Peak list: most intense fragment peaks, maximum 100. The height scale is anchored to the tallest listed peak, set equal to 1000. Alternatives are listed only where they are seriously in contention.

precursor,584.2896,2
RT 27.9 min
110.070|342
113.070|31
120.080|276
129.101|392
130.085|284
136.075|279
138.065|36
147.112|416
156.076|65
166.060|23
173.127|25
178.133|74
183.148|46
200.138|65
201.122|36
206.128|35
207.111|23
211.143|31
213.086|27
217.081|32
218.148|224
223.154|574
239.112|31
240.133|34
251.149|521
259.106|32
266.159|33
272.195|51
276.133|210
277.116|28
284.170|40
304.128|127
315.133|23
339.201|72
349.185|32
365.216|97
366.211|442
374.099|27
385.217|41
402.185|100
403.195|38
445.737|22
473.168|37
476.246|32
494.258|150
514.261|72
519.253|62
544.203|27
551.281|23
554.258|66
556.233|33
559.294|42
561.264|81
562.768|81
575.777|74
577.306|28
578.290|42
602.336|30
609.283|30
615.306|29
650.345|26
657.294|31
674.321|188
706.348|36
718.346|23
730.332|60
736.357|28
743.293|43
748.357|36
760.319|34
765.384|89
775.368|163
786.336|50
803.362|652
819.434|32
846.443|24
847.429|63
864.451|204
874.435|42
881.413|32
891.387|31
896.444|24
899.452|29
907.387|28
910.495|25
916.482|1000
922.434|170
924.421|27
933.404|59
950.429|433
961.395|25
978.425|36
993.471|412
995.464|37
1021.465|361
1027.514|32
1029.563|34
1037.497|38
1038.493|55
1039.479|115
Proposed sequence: [Delta:H(2)C(2)]-NYVRDEFAK
Probability correct: 0.90
Modified residues: an acetaldehyde adduct on the N-terminus
Intensity explained: 54%
Bonds covered: 8 of 8
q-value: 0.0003
Species: Flavobacterium johnsoniae
Observed mass: 1166.565 Da
Order not fixed by the main ion series: none
Matched peaks: 113.07 a1 | 120.08 imm(F) | 129.10 y1-H2O | 130.09 y1-NH3 | 136.08 imm(Y) | 147.11 y1 | 200.14 y2-H2O | 201.12 y2-NH3 | 218.15 y2 | 259.11 int EF-H2O | 276.13 a2 | 277.12 int EF | 304.13 b2 | 365.22 y3 | 402.19 b6²⁺ | 403.20 b3 | 476.25 y4-H2O | 494.26 y4 | 514.26 y8²⁺ | 559.29 b4 | 575.78 prec-NH3²⁺ | 609.28 y5 | 657.29 b5-NH3 | 674.32 b5 | 748.36 y6-NH3 | 765.38 y6 | 775.37 a6 | 786.34 b6-NH3 | 803.36 b6 | 846.44 y7-H2O | 847.43 y7-NH3 | 864.45 y7 | 922.43 a7 | 933.40 b7-NH3 | 950.43 b7 | 993.47 a8 | 1021.47 b8 | 1027.51 y8

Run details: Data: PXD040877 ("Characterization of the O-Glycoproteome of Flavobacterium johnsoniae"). The sample was prepared from Flavobacterium johnsoniae UW101. Conditions of this sample: strain: UW101; material: soluble fraction; extract: SDS-PAGE gel bands, trypsin digest. The protease here was trypsin. Acquisition was done on Orbitrap Fusion Lumos.